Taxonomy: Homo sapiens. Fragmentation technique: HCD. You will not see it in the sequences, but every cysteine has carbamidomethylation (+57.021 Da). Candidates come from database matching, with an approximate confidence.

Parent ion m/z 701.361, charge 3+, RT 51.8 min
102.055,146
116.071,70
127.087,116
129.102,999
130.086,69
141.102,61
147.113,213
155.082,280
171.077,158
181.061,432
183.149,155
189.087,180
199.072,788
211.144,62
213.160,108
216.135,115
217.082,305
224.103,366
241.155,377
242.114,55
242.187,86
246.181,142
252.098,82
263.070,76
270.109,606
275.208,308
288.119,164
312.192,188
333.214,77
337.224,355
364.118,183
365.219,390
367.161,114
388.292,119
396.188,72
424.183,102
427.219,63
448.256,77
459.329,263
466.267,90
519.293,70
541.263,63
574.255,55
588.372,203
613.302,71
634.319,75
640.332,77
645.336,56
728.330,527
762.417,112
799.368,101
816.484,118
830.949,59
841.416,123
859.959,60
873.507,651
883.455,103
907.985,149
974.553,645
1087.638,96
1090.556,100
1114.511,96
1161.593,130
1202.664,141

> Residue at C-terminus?
Lysine (K).

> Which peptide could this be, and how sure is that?
ESAPGPITM[Oxidation]DLTGDLEALKK (0.99)

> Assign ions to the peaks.
- y1, 147.113
- y2, 275.208
- y3, 388.292
- y4, 459.329
- y5, 588.372
- y7, 816.484
- y8, 873.507
- y9, 974.553
- y10, 1087.638
- y11, 1202.664
- y15++, 830.949
- y17++, 907.985
- b2, 217.082
- b3, 288.119
- y1-H2O, 129.102
- y1-NH3, 130.086
- b2-H2O, 199.072
- b3-H2O, 270.109
- b4-H2O, 367.161
- b5-H2O, 424.183
- b7-H2O, 634.319
- a1, 102.055
- a2, 189.087
- int(PG-CO), 127.087
- int(PG), 155.082
- int(PI-CO), 183.149
- int(PI), 211.144
- int(LK), 242.187
- int(M[Oxidation]D), 263.070
- int(PIT), 312.192
- int(TM[Oxidation]D), 364.118
- int(PGPI), 365.219
- int(PGPIT), 466.267
- int(PITM[Oxidation]D), 574.255
- int(PGPITM[Oxidation]), 613.302

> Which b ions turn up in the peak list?
b2 and b3.

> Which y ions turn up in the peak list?
y1, y2, y3, y4, y5, y7, y8, y9, y10, y11, y15 and y17.

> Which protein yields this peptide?
Rho GDP-dissociation inhibitor 2 (ARHGDIB, P52566), residues 77 to 96.